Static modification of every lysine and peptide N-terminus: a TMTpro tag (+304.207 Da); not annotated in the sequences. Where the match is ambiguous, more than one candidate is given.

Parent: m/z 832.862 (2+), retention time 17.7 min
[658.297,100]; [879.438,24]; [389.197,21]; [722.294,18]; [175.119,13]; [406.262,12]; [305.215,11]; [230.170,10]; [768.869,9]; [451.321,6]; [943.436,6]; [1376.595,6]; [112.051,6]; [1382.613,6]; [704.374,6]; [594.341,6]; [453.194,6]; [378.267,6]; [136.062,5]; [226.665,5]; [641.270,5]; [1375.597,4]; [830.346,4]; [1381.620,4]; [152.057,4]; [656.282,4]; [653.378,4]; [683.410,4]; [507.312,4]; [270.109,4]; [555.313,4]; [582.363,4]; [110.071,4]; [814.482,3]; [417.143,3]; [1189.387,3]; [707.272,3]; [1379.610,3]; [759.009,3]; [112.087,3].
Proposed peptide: TTSSM(ox)DPGDM(ox)MR, 0.50; alternatively TTSSM(ox)DPGDMM(ox)R, 0.45
The fragments leave the site open.
Source protein: MAP/microtubule affinity-regulating kinase 3 (MARK3, P27448) | Protein positions: 666-677 | Species: Homo sapiens
Peak identities, taking the likeliest candidate:
[658.297,100] y6-CH4SO; [879.438,24] b6-CH4SO; [389.197,21] y3-CH4SO; [722.294,18] y6; [175.119,13] y1; [406.262,12] b1; [305.215,11] intact tag; [230.170,10] unknown; [768.869,9] unknown; [451.321,6] unknown; [943.436,6] b6; [1376.595,6] unknown; [112.051,6] unknown; [1382.613,6] unknown; [704.374,6] unknown; [594.341,6] b3; [453.194,6] y3; [378.267,6] a1; [136.062,5] unknown; [226.665,5] unknown; [641.270,5] unknown; [1375.597,4] unknown; [830.346,4] unknown; [1381.620,4] unknown; [152.057,4] unknown; [656.282,4] unknown; [653.378,4] unknown; [683.410,4] unknown; [507.312,4] b2; [270.109,4] unknown; [555.313,4] unknown; [582.363,4] unknown; [110.071,4] unknown; [814.482,3] unknown; [417.143,3] unknown; [1189.387,3] unknown; [707.272,3] unknown; [1379.610,3] unknown; [759.009,3] unknown; [112.087,3] imm R-NH3.

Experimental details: The analysed material came from Homo sapiens. Experimental condition: strain: LNCaP; material: nuclear lysate. Protein digestion was performed with trypsin. Data were collected with HCD fragmentation on Orbitrap Exploris 480.